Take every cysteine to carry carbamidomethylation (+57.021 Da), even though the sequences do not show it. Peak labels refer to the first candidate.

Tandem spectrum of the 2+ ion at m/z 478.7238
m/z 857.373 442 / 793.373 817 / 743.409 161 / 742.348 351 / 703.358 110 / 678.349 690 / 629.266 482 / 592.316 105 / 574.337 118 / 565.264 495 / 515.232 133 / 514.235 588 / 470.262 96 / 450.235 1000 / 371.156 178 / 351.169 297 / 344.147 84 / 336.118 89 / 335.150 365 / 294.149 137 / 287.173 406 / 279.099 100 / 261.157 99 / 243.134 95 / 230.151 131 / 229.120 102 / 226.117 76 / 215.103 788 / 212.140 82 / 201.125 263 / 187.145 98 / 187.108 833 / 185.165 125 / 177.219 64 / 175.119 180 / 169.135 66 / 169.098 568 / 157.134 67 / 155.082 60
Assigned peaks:
* 294.149 = y2
* 351.169 = y3
* 514.235 = y4
* 629.266 = y5
* 742.348 = y6
* 857.373 = y7
* 215.103 = b2
* 230.151 = y2-CH4SO
* 287.173 = y3-CH4SO
* 450.235 = y4-CH4SO
* 565.264 = y5-CH4SO
* 678.349 = y6-CH4SO
* 793.373 = y7-CH4SO
* 187.108 = a2
* 336.118 = internal DYG
* 344.147 = internal DLD
Peptide candidates:
#1 VDLDYGM(ox)K [high, 99%]
Elemental formula: C41H65N9O15S | Intensity explained: 70% | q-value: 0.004 | Peptide ends: one end was not made by the enzyme

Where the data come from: The sample: organism: Thalassiosira pseudonana; strain: CCMP1335; material: whole cells; treatment: cobalt added (no zinc); time: log phase; medium: EDTA-buffered trace metal seawater medium. Enzyme: trypsin. Spectra were acquired on Q Exactive.